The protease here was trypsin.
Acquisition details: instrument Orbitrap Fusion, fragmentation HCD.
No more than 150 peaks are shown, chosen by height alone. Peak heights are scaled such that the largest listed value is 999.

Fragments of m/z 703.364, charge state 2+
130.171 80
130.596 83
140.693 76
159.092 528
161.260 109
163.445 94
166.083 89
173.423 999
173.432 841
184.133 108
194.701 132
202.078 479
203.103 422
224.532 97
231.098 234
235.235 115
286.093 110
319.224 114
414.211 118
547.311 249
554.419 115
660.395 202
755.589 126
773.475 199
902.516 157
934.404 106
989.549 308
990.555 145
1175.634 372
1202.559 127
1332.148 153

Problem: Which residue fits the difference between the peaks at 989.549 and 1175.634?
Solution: Gap of 186.085 observed, consistent with residue mass 186.079 for tryptophan (W).

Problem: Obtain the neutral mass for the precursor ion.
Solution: First m/z − 1.00728, then × 2: 1404.713 Da.

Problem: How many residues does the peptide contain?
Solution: 12 amino acid residues.

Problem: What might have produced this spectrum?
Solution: TEWSELLADLTK (0.99)

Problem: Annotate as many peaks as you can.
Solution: 159.092 imm W | 203.103 a2 | 231.098 b2 | 547.311 y5 | 660.395 y6 | 773.475 y7 | 902.516 y8 | 989.549 y9 | 990.555 y9 13C | 1175.634 y10